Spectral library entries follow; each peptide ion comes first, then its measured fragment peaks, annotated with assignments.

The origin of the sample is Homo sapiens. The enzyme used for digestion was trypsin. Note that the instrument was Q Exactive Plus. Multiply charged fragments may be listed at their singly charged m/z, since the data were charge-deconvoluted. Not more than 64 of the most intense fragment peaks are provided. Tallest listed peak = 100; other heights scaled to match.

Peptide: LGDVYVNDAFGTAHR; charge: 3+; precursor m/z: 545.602
> m/z:102.055 i:12
> m/z:104.053 i:9
> m/z:110.071 i:5 ion:imm. H
> m/z:120.081 i:42 ion:imm. F
> m/z:129.102 i:100
> m/z:130.086 i:12
> m/z:136.076 i:41 ion:imm. Y
> m/z:141.102 i:9
> m/z:143.118 i:50 ion:a2
> m/z:147.113 i:41
> m/z:158.567 i:23
> m/z:158.615 i:3
> m/z:171.113 i:22 ion:b2
> m/z:175.119 i:8 ion:y1
> m/z:193.097 i:4
> m/z:215.102 i:4
> m/z:216.012 i:4
> m/z:219.121 i:5
> m/z:235.144 i:9
> m/z:263.138 i:9
> m/z:286.139 i:23 ion:b3
> m/z:293.720 i:4
> m/z:357.214 i:3 ion:a4
> m/z:380.163 i:6
> m/z:385.206 i:4 ion:b4
> m/z:400.248 i:3
> m/z:407.671 i:4
> m/z:435.186 i:6 ion:internal GDVY
> m/z:472.736 i:10
> m/z:492.216 i:4
> m/z:501.571 i:6
> m/z:534.482 i:5
> m/z:536.257 i:12
> m/z:539.257 i:10
> m/z:539.583 i:11
> m/z:541.286 i:38 ion:y5
> m/z:581.812 i:8
> m/z:623.765 i:7
> m/z:625.799 i:11 ion:y11^2+
> m/z:634.249 i:10
> m/z:650.298 i:6
> m/z:675.833 i:4
> m/z:678.809 i:6
> m/z:679.298 i:6
> m/z:680.825 i:4
> m/z:681.863 i:7
> m/z:688.335 i:26
> m/z:689.352 i:10
> m/z:724.334 i:7 ion:y13-17^2+
> m/z:729.848 i:5
> m/z:734.338 i:8
> m/z:753.328 i:4
> m/z:759.391 i:14 ion:y7
> m/z:761.361 i:9 ion:y14^2+
> m/z:814.368 i:14
> m/z:839.261 i:4
> m/z:877.431 i:7
> m/z:988.454 i:36 ion:y9
> m/z:1060.490 i:18
> m/z:1087.532 i:7 ion:y10
> m/z:1308.576 i:39
> m/z:1373.616 i:53
> m/z:1465.686 i:76
> m/z:1502.707 i:21
Match confidence: 99%

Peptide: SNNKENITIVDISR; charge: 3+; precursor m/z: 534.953
> m/z:102.055 i:2 ion:imm. E
> m/z:104.053 i:1
> m/z:110.072 i:3
> m/z:120.081 i:3
> m/z:129.102 i:8
> m/z:136.075 i:7
> m/z:147.112 i:3
> m/z:158.686 i:2
> m/z:160.042 i:1
> m/z:167.056 i:3
> m/z:170.062 i:2
> m/z:173.129 i:2
> m/z:175.119 i:6 ion:y1
> m/z:185.164 i:1
> m/z:187.143 i:5
> m/z:201.123 i:2
> m/z:215.138 i:2
> m/z:221.084 i:2
> m/z:222.083 i:1
> m/z:225.042 i:3
> m/z:239.095 i:12
> m/z:240.094 i:7
> m/z:262.055 i:2
> m/z:264.055 i:2
> m/z:272.123 i:2
> m/z:279.083 i:3
> m/z:295.105 i:1
> m/z:300.064 i:2
> m/z:313.191 i:11
> m/z:365.193 i:2
> m/z:375.233 i:13 ion:y3
> m/z:383.221 i:2
> m/z:385.208 i:1
> m/z:409.519 i:3
> m/z:434.194 i:1
> m/z:451.223 i:5 ion:b8^2+
> m/z:490.260 i:24 ion:y4
> m/z:495.914 i:3
> m/z:496.253 i:6
> m/z:501.225 i:1
> m/z:526.752 i:3
> m/z:528.324 i:4
> m/z:529.612 i:1
> m/z:564.086 i:1
> m/z:589.330 i:43 ion:y5
> m/z:634.779 i:2
> m/z:638.279 i:1
> m/z:655.322 i:2
> m/z:687.298 i:14 ion:b6
> m/z:694.387 i:2
> m/z:695.357 i:1
> m/z:702.414 i:25 ion:y6
> m/z:739.310 i:1
> m/z:772.392 i:8 ion:a7
> m/z:788.356 i:1
> m/z:800.384 i:3 ion:b7
> m/z:803.459 i:18 ion:y7
> m/z:883.422 i:15 ion:b8-18
> m/z:884.410 i:2 ion:b8-17
> m/z:901.427 i:5 ion:b8
> m/z:948.435 i:4
> m/z:1050.505 i:23
> m/z:1406.695 i:19
> m/z:1503.751 i:100
Match confidence: 99%

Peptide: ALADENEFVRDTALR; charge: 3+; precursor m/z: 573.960
> m/z:102.055 i:2 ion:imm. E
> m/z:105.066 i:5
> m/z:110.072 i:3
> m/z:113.071 i:2
> m/z:115.086 i:1
> m/z:120.081 i:8 ion:imm. F
> m/z:129.102 i:16
> m/z:130.087 i:2
> m/z:136.075 i:3
> m/z:143.081 i:1
> m/z:147.113 i:6
> m/z:157.134 i:30 ion:a2
> m/z:159.077 i:2
> m/z:161.092 i:5
> m/z:169.133 i:1
> m/z:171.076 i:1
> m/z:173.128 i:1
> m/z:175.119 i:6 ion:y1
> m/z:185.128 i:14 ion:b2
> m/z:185.165 i:2
> m/z:186.124 i:2
> m/z:187.144 i:2
> m/z:189.087 i:2
> m/z:201.123 i:2
> m/z:204.134 i:8
> m/z:210.026 i:5
> m/z:213.160 i:1
> m/z:229.101 i:6
> m/z:242.114 i:5
> m/z:246.090 i:1
> m/z:260.124 i:2
> m/z:275.171 i:8
> m/z:409.256 i:2
> m/z:451.162 i:4
> m/z:460.287 i:2 ion:y4
> m/z:501.338 i:3
> m/z:534.539 i:1
> m/z:539.291 i:2
> m/z:564.259 i:2
> m/z:564.828 i:2
> m/z:596.316 i:7
> m/z:610.823 i:8 ion:y10^2+
> m/z:634.327 i:2
> m/z:634.901 i:4
> m/z:646.316 i:1
> m/z:671.333 i:2
> m/z:675.346 i:11 ion:y11^2+
> m/z:697.837 i:2
> m/z:710.380 i:18
> m/z:753.877 i:1
> m/z:758.399 i:1
> m/z:774.450 i:4
> m/z:786.365 i:2
> m/z:787.360 i:8
> m/z:824.921 i:2 ion:y14^2+
> m/z:864.564 i:3
> m/z:887.538 i:3
> m/z:936.482 i:4
> m/z:937.472 i:1
> m/z:957.466 i:1
> m/z:958.569 i:7
> m/z:1032.473 i:1
> m/z:1464.705 i:30 ion:y12
> m/z:1535.744 i:100 ion:y13
Match confidence: 99%